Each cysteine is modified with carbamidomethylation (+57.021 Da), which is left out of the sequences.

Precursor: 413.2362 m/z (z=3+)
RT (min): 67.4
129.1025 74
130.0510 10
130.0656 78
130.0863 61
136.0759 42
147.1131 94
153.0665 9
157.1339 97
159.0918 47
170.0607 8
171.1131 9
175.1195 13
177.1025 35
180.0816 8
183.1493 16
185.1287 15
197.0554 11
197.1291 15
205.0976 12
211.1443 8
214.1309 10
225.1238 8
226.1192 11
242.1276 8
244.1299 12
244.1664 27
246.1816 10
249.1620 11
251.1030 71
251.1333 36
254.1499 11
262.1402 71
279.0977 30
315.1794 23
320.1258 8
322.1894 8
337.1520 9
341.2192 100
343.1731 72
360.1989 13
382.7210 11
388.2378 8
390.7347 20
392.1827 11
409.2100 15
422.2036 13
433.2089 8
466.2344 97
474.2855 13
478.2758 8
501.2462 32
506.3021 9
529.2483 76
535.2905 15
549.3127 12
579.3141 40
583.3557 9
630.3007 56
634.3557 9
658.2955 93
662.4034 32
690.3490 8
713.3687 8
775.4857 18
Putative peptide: AIDYILAHPPK (0.99)
PTMs: none
Calculated mass: 1236.6867 Da
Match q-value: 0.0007
Measured neutral mass: 1236.687 Da
Order not fixed by the main ion series: A1-I2, D3-Y4
Assignments:
129.1025 74 (y1-H2O)
130.0510 10 (n/a)
130.0656 78 (n/a)
130.0863 61 (y1-NH3)
136.0759 42 (Imm-Y)
147.1131 94 (y1)
153.0665 9 (n/a)
157.1339 97 (a2)
159.0918 47 (n/a)
170.0607 8 (n/a)
171.1131 9 (y3++)
175.1195 13 (n/a)
177.1025 35 (n/a)
180.0816 8 (n/a)
183.1493 16 (n/a)
185.1287 15 (b2)
197.0554 11 (n/a)
197.1291 15 (n/a)
205.0976 12 (n/a)
211.1443 8 (n/a)
214.1309 10 (n/a)
225.1238 8 (n/a)
226.1192 11 (n/a)
242.1276 8 (n/a)
244.1299 12 (n/a)
244.1664 27 (y2)
246.1816 10 (n/a)
249.1620 11 (n/a)
251.1030 71 (n/a)
251.1333 36 (n/a)
254.1499 11 (n/a)
262.1402 71 (n/a)
279.0977 30 (n/a)
315.1794 23 (n/a)
320.1258 8 (n/a)
322.1894 8 (int. LAH)
337.1520 9 (n/a)
341.2192 100 (y3)
343.1731 72 (n/a)
360.1989 13 (n/a)
382.7210 11 (n/a)
388.2378 8 (n/a)
390.7347 20 (n/a)
392.1827 11 (int. IDY)
409.2100 15 (n/a)
422.2036 13 (n/a)
433.2089 8 (n/a)
466.2344 97 (n/a)
474.2855 13 (n/a)
478.2758 8 (y4)
501.2462 32 (n/a)
506.3021 9 (n/a)
529.2483 76 (n/a)
535.2905 15 (n/a)
549.3127 12 (y5)
579.3141 40 (n/a)
583.3557 9 (n/a)
630.3007 56 (n/a)
634.3557 9 (n/a)
658.2955 93 (n/a)
662.4034 32 (y6)
690.3490 8 (n/a)
713.3687 8 (n/a)
775.4857 18 (y7)
Another precursor seems to contribute: RGEWEIGFDK [z=3] - b2 214.1309, y2 262.1402, b3 343.1731, y3 409.2100, y5 579.3141, b5 658.2955

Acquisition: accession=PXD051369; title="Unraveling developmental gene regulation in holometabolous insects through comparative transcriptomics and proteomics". The origin of the sample is Bombyx mori. Recorded for this sample: material: whole animal; time: pupa, day 3 post-pupation; stage: pupa. Proteins were proteolysed with trypsin. The peptide ions were fragmented by HCD; the mass spectrometer was Orbitrap Exploris 480.